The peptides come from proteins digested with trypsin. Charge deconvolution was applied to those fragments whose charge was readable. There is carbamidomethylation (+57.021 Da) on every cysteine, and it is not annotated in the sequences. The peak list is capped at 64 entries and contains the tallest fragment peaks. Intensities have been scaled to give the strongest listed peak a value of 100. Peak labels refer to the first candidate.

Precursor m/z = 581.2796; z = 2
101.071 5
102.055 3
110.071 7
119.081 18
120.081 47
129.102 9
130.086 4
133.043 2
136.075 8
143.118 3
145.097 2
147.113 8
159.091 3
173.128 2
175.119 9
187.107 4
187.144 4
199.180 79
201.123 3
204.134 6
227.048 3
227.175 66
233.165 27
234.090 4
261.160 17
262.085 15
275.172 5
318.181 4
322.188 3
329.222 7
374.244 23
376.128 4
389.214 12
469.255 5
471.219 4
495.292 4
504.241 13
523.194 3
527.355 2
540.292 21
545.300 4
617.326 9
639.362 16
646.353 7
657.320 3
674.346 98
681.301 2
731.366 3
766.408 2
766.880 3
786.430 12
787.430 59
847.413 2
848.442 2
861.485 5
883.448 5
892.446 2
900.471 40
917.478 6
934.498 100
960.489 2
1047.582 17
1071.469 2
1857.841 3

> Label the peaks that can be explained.
y1	175.119
y2	322.188
y3	469.255
y4	540.292
y5	639.362
y6	786.430
y7	900.471
b2	262.085
b3	376.128
b4	523.194
y7-NH3	883.448
a2	234.090
int. FVA	318.181
imm F	120.081
imm C(cam)	133.043

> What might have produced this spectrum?
TCNFVAFFR, high, 99%

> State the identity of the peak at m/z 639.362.
The ion observed at m/z 639.362 is y5. It represents the last 5 residues (VAFFR), charge 1+.

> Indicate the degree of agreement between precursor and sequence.
Error in ppm: +0.8 (calculated m/z 581.2791).

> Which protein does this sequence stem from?
Uncharacterized protein LOC104221259 (LOC104221259, A0A1U7W8K7, Nicotiana sylvestris), residues 660 to 668; number of other genes with the same peptide: 2.